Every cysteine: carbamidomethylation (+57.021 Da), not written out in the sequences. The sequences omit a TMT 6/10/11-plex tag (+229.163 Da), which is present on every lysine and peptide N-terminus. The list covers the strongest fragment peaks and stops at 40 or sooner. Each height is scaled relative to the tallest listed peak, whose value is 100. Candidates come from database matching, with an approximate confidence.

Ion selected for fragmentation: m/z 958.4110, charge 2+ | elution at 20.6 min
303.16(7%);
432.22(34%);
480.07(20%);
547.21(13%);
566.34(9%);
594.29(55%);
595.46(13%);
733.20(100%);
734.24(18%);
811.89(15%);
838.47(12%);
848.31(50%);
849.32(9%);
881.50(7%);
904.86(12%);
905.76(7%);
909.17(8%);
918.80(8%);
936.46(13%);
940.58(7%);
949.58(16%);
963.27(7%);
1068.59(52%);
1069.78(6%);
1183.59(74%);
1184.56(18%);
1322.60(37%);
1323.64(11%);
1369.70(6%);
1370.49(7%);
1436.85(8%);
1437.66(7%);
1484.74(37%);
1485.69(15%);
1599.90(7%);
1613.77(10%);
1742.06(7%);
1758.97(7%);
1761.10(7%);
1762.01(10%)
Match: SYNPFDDDGEDEGAR (confidence 99%)
Elemental formula: C77[13C]4H115N20[15N]O33
Calculated monoisotopic mass: 1914.8071 Da
Intensity explained: 84%
Cleavages seen: 9 of 14
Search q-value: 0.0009
From protein: Synaptosomal-associated protein 29 (SNAP29, O95721)
Taxon: Homo sapiens
Neutral mass: 1914.807 Da
Annotation:
y3	303.16
y4	432.22
y5	547.21
y7	733.20
y8	848.31
y9	963.27
y12	1322.60
b2	480.07
b3	594.29
b5	838.47
b7	1068.59
b8	1183.59
b10	1369.70
b11	1484.74
b12	1613.77
b6-NH3	936.46
a3	566.34
parent-H2O++	949.58
b3 13C	595.46
y7 13C	734.24
y8 13C	849.32
b7 13C	1069.78
b8 13C	1184.56
y12 13C	1323.64
b11 13C	1485.69

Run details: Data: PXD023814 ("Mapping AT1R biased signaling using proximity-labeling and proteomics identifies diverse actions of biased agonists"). The biological material was derived from Homo sapiens. Doxycycline-induced AT1R-APEX cells, biotin-phenol/H2O2 labeling, TCA precipitation, streptavidin enrichment, LysC/trypsin on-bead digestion, SL-TMT labeling and pooling, Sep-Pak C18; Orbitrap Fusion / Fusion Lumos LC-MS/MS. Conditions of this sample: material: cells (streptavidin-enriched proximity-labeled proteins); genotype: doxycycline-inducible AT1R-APEX overexpression; extract: biotin-streptavidin enrichment; method: TMT multiplexed labeling, Orbitrap. Digestion of the proteins employed trypsin. For these spectra the fragmentation method was CID. Fragment m/z values are accurate only to about 0.5.